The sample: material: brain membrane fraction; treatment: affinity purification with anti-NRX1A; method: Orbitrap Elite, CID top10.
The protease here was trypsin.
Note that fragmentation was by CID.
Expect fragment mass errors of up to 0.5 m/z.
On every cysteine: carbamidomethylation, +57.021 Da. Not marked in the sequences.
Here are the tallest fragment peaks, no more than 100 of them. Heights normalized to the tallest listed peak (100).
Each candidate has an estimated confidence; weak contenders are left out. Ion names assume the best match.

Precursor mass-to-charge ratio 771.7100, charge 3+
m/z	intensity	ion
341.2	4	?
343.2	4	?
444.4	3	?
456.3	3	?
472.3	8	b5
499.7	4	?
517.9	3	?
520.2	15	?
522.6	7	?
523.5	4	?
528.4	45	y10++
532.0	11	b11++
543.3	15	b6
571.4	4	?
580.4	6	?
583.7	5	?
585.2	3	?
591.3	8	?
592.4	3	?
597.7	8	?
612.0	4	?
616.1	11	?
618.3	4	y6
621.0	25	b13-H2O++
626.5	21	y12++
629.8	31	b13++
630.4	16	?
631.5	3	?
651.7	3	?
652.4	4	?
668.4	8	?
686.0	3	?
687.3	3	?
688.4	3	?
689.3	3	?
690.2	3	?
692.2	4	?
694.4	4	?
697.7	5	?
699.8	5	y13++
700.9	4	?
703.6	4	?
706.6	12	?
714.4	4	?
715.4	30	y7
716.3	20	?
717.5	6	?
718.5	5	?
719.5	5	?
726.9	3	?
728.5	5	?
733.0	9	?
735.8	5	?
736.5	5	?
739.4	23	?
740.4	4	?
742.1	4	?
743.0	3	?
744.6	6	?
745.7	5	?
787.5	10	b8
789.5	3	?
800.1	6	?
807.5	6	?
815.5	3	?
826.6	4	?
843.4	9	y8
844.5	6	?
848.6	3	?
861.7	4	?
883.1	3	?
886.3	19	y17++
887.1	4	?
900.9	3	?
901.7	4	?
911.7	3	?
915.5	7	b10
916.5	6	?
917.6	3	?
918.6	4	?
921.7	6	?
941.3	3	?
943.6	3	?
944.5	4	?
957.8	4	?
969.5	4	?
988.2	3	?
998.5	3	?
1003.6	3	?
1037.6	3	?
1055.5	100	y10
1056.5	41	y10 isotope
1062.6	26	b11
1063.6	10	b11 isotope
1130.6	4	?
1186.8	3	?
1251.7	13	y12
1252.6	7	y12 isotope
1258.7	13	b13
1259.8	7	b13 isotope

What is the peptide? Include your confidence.
KQSGAAPFGAM[Oxidation]PVPDQPPSASEK - near certain

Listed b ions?
b5, b6, b8, b10, b11 and b13.

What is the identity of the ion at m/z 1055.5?
mz=1055.5; ion=y10; description=the last 10 residues (PDQPPSASEK), charge 1+

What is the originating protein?
Catenin delta-2 (Ctnnd2, O35927, Mus musculus), residues 5 to 27; number of other genes with the same peptide: 1.